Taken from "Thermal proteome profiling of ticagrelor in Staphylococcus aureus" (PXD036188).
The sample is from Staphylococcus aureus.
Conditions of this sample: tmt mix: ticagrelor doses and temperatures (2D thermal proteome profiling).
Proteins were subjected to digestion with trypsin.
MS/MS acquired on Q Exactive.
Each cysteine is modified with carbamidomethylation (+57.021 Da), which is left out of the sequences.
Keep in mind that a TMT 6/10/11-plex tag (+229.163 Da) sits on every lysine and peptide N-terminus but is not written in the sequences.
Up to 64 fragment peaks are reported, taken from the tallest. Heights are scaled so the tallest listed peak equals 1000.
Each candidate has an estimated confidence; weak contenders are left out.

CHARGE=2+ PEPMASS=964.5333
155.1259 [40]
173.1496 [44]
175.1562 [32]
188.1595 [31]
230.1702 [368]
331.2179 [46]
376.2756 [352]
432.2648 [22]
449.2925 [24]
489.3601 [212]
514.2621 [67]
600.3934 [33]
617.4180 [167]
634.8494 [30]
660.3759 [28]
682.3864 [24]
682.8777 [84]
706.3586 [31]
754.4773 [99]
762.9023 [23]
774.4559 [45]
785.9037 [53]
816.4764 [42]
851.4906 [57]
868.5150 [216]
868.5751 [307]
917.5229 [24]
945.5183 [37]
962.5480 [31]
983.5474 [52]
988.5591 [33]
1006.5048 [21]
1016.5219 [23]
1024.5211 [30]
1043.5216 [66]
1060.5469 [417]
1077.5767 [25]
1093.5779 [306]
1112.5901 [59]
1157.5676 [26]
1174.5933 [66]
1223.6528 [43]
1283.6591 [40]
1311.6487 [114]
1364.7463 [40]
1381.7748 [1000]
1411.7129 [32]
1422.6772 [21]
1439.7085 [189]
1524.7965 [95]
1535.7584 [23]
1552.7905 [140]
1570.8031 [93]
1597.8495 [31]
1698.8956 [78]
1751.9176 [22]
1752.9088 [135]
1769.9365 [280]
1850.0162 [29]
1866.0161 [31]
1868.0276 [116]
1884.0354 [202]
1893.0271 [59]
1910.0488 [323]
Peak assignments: cleaved tag (230.17) | b(1) (331.22) | y(1) (376.28) | b(2) (432.26) | y(2) (489.36) | internal DLRE (514.26) | y(3)-NH3 (600.39) | y(3) (617.42) | y(8)++ (634.85) | b(4) (660.38) | y(9)-H2O++ (682.39) | y(9)-NH3++ (682.88) | y(4) (754.48) | b(5) (816.48) | y(5)-NH3 (851.49) | y(5) (868.52) | a(6) (917.52) | b(6) (945.52) | y(6) (983.55) | b(7)-NH3 (1043.52) | b(7) (1060.55) | y(7) (1112.59) | b(8)-NH3 (1157.57) | b(8) (1174.59) | a(9) (1283.66) | b(9) (1311.65) | y(9)-NH3 (1364.75) | y(9) (1381.77) | a(10) (1411.71) | b(10)-NH3 (1422.68) | b(10) (1439.71) | a(11) (1524.80) | b(11)-NH3 (1535.76) | b(11) (1552.79) | y(11) (1597.85)
Proposed peptide: TTDLREDNHQLK [99%]
Molecular formula: C76[13C]8H140N22[15N]2O27
Calculated mass: 1927.0529 Da
Error: -0.4 ppm
Explained intensity: 63%
Precursor neutral mass: 1927.052 Da